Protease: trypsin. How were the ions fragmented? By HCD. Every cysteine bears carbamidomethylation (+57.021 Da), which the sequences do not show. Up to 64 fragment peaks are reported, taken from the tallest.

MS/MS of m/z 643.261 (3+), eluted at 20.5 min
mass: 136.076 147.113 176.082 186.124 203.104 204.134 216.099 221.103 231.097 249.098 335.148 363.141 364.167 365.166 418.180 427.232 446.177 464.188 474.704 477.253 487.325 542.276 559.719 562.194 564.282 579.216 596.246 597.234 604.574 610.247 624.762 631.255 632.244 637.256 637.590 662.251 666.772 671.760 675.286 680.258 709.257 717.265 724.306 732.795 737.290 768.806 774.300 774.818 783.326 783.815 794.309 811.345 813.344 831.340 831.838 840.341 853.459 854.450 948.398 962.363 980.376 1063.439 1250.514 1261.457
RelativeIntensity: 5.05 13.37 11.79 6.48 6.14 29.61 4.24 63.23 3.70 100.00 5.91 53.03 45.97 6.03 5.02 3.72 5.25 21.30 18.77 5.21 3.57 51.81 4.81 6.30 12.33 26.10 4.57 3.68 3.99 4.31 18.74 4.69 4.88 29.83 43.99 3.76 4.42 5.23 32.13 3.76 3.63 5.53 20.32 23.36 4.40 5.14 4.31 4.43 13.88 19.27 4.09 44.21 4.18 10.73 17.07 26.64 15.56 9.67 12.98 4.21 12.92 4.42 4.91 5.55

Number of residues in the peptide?
18 residues long.

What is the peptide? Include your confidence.
* [Gln->pyro-Glu]-QHNTDTGGADHSCSICGK [firm]

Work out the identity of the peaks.
147.113: y1; 186.124: y2-H2O; 204.134: y2; 216.099: int(NT); 221.103: a2; 249.098: b2; 335.148: a3; 363.141: b3; 364.167: y3; 446.177: b4-H2O; 464.188: b4; 474.704: y8²⁺; 477.253: y4; 562.194: b5-NH3; 564.282: y5; 579.216: b5; 596.246: y11²⁺; 624.762: y12²⁺; 637.256: precursor-H2O³⁺; 637.590: precursor-NH3³⁺; 662.251: b6-H2O; 666.772: y13-NH3²⁺; 675.286: y13²⁺; 680.258: b6; 717.265: b14-H2O²⁺; 724.306: y6; 732.795: y14²⁺; 737.290: b7; 774.300: b15-NH3²⁺; 774.818: y15-NH3²⁺; 783.326: y15²⁺; 794.309: b8; 811.345: y7; 831.340: y16-H2O²⁺; 831.838: y16-NH3²⁺; 840.341: y16²⁺; 948.398: y8; 962.363: b10-H2O; 980.376: b10; 1063.439: y9